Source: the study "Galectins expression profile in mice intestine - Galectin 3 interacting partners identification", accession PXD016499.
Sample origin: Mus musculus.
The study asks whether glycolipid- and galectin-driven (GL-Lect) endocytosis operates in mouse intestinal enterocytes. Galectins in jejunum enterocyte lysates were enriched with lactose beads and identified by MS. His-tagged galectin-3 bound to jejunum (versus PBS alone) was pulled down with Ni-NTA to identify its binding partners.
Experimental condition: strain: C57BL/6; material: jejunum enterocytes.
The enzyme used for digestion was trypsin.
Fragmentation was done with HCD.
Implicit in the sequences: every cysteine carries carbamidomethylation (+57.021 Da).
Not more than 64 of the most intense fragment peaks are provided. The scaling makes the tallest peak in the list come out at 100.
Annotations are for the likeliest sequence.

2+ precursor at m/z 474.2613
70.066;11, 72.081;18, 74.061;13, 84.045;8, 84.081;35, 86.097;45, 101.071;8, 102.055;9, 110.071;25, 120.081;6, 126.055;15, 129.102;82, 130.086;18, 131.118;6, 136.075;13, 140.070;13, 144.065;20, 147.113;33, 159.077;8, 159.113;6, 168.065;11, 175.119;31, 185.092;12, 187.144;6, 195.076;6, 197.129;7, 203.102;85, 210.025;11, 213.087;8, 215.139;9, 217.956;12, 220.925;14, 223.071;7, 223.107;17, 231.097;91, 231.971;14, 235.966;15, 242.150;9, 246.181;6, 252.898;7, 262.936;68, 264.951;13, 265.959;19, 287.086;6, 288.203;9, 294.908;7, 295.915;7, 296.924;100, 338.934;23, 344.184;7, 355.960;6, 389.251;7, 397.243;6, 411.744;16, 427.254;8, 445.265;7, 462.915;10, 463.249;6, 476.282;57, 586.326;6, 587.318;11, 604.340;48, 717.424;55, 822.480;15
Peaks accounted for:
a_1 74.06
Imm-E-18 84.05
Imm-L/I 86.10
Imm-Q 101.07
Imm-E 102.06
y_1 175.12
a_2 203.10
b_2-18 213.09
b_2 231.10
y_2 288.20
b_3 344.18
y_3 389.25
y_4 476.28
y_5-18 586.33
y_5-17 587.32
y_5 604.34
y_6 717.42
Match: TELQSTLR
Assignment confidence: confident
Molecular formula: C39H70N12O15 | Matched intensity: 39% | Backbone bonds with an ion: 6 of 7 | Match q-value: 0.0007 | Organism: Mus musculus | Residues whose order the peaks leave open: T1-E2